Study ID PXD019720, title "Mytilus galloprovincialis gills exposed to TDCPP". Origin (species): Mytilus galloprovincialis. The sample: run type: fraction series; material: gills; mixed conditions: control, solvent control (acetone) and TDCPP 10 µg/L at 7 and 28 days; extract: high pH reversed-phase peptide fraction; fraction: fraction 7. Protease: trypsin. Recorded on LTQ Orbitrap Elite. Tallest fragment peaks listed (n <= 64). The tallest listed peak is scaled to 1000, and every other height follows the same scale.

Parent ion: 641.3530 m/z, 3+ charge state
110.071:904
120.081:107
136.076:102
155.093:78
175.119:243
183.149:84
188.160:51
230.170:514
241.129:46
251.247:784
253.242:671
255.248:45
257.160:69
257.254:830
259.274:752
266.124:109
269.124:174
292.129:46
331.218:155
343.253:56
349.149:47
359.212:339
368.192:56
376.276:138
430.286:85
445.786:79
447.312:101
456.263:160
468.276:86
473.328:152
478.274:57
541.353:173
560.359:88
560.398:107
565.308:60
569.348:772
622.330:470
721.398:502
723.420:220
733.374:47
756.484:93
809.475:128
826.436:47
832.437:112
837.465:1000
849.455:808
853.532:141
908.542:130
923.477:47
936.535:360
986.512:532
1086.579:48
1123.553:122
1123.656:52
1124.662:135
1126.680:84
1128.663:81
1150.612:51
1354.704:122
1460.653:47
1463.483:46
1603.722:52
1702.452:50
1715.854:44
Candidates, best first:
  [TMT6plex]-EPLPGNVHQVGSGFVR - almost certain
Elemental formula: C83[13C]4H137N24[15N]O24; Precursor mass error: -0.1 ppm; Intensity explained: 59%; Bonds covered: 12 of 15; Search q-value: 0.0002; Protein: Protein phosphatase 1 regulatory subunit 32 (MGAL_10B083336, A0A8B6DUH0); Position in protein: 91-106; Species: Mytilus galloprovincialis; Precursor neutral mass: 1921.037 Da; Residues the ladder does not order: P4-G5, G13-V15
Explained peaks: 110.071 (imm(H)) | 120.081 (imm(F)) | 175.119 (y1) | 230.170 (whole tag) | 257.160 (y2-NH3) | 266.124 (int(HQ)) | 269.124 (int(PGN)) | 292.129 (int(SGF)) | 331.218 (a1) | 349.149 (int(GSGF)) | 359.212 (b1) | 368.192 (int(PGNV)) | 456.263 (b2) | 478.274 (y4) | 541.353 (a3) | 565.308 (y5) | 569.348 (b3) | 622.330 (y6) | 721.398 (y7) | 723.420 (b5) | 809.475 (a6) | 832.437 (y8-NH3) | 837.465 (b6) | 849.455 (y8) | 908.542 (a7) | 936.535 (b7) | 986.512 (y9)